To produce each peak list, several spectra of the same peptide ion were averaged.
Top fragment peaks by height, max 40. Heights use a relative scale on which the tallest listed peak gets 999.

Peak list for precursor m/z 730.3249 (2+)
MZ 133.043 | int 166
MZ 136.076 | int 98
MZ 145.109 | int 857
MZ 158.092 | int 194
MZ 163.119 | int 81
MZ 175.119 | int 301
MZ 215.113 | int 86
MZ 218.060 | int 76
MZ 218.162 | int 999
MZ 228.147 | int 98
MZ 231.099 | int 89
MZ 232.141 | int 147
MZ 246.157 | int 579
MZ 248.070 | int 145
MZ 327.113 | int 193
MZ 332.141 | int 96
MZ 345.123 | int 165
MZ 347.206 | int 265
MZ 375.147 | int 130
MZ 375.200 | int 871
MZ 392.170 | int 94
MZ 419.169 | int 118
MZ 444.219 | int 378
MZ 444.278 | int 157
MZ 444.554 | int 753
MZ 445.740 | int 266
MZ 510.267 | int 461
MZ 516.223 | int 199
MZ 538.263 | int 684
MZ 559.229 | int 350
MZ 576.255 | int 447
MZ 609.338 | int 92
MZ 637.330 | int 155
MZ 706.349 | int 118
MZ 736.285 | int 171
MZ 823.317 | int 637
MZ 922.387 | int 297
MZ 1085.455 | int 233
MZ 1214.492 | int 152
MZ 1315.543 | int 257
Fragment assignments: 175.119: y1 +R, 232.141: y2 +G, 392.170: y3 +C(cam), 576.255: y5 +PS, 736.285: y6 +C(cam), 823.317: y7 +S, 922.387: y8 +V, 1085.455: y9 +Y, 1214.492: y10 +E, 246.157: b1 +(itraq4)-T, 375.200: b2 +E, 538.263: b3 +Y, 637.330: b4 +V, 158.092: y1-NH3, 215.113: y2-NH3, 375.147: y3-NH3, 559.229: y5-NH3, 706.349: b5-H2O, 218.162: a1, 347.206: a2, 510.267: a3, 609.338: a4, 218.060: int C(cam)G, 248.070: int SC(cam), 327.113: int SC(cam)P-H2O, 345.123: int SC(cam)P, 133.043: imm C(cam), 136.076: imm Y, 145.109: cleaved tag
Sequence: (itraq4)-TEYVSC(cam)PSC(cam)GR, probability 99%
Mods: an iTRAQ 4-plex tag on the N-terminus, carbamidomethylation on C6 and carbamidomethylation on C9; Theoretical neutral mass: 1458.6353 Da; Matched intensity: 79%; Protein's organism: Arabidopsis thaliana; Residues whose order the peaks leave open: P7-S8

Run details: This sample is of Arabidopsis thaliana origin. MS/MS fragmentation: HCD.